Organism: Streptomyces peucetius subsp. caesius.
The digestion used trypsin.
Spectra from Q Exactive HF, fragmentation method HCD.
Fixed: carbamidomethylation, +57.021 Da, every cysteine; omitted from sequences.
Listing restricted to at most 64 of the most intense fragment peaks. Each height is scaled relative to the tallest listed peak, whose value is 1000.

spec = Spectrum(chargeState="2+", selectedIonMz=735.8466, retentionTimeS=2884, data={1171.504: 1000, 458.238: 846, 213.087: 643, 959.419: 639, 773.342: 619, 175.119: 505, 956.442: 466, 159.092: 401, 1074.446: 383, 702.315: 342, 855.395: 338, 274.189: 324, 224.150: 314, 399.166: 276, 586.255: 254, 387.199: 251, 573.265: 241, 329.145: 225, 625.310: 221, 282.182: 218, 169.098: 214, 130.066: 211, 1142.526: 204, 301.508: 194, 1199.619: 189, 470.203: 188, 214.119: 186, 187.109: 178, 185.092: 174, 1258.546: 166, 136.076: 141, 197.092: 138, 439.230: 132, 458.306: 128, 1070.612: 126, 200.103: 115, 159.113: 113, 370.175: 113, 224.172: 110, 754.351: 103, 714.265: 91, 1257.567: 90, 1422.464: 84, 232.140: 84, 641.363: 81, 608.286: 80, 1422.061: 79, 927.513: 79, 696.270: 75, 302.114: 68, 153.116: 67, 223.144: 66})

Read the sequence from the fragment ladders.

Given a precursor m/z of 735.8466 and a charge of 2+, the neutral mass equals 1469.679 Da.

y fragments, read from the C-terminus, starting with one water and one proton (19.018):
y1 175.119: +156.101 = R
y3 387.199: +212.080 = maybe D + P; order not shown
y4 458.238: +71.039 = A
y5 573.265: +115.027 = D
y6 702.315: +129.050 = E
y7 773.342: +71.027 = A
y8 959.419: +186.077 = W
y9 1074.446: +115.027 = D
y10 1171.504: +97.058 = P
From the final y ion to the full peptide (MH+): 299.18 = maybe L/I + W; order not shown

What the steps support is [299.18 Da]PDWAEDA[212.080 Da]R; they leave the rest open.

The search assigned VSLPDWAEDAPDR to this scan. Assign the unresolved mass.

- VSL: calculated 299.185, observed 299.18
- PD: calculated 212.080, observed 212.080
Its calculated mass is 1469.679 Da, and the precursor gives 1469.679.

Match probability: 99%
Assignments: 159.092 = W immonium | 159.113 = a_2 | 169.098 = b_2-H2O | 175.119 = y_1 | 185.092 = PD-CO internal | 187.109 = b_2 | 213.087 = PD internal | 282.182 = b_3-H2O | 302.114 = DW internal | 370.175 = y_3-NH3 | 387.199 = y_3 | 399.166 = PDW internal | 458.238 = y_4 | 470.203 = PDWA internal | 573.265 = y_5 | 586.255 = y_10(2+) | 702.315 = y_6 | 773.342 = y_7 | 959.419 = y_8 | 1074.446 = y_9 | 1171.504 = y_10